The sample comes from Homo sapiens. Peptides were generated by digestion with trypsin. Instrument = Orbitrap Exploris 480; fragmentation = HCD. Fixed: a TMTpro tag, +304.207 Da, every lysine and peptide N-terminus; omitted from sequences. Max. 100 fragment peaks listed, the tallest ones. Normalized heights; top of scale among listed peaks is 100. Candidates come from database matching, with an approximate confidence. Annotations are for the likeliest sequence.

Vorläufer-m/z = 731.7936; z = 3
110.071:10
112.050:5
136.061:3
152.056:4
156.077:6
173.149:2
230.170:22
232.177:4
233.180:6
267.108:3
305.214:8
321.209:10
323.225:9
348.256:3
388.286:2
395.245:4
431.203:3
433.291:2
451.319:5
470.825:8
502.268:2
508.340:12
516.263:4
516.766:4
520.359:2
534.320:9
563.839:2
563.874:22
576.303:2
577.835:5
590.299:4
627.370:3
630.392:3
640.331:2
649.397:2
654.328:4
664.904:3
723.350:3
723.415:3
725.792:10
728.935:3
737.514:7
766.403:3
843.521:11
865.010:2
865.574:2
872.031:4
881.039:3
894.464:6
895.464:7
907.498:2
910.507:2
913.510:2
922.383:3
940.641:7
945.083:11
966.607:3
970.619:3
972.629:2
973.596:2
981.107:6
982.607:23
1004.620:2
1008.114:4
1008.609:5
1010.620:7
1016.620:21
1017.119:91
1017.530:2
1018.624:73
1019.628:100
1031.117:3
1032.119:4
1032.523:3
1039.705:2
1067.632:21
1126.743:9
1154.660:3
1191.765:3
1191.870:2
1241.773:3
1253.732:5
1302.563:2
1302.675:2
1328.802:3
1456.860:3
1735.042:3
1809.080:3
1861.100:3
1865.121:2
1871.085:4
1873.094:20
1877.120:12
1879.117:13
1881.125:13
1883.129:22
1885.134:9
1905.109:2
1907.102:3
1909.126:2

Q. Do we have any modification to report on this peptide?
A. None to report.

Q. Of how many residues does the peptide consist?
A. 9 residues long.

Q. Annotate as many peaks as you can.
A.
ion	m/z
y5++	563.874
b4	1067.632
y2	508.340
b7++	843.521
p-H2O+++	725.792
y5	1126.743
b4++	534.320
y3++	470.825
tag ion	305.214
b1	737.514
y3	940.641
b5++	577.835
y1	451.319
b6	1253.732
b8++	872.031
y8++	728.935
b6++	627.370
y8	1456.860
b5	1154.660
y7	1328.802
y6	1241.773
y7++	664.904
b2++	433.291
b2	865.574
y4	1039.705
y4++	520.359

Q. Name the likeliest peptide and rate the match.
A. KQSDSVKGK
Probability: 0.99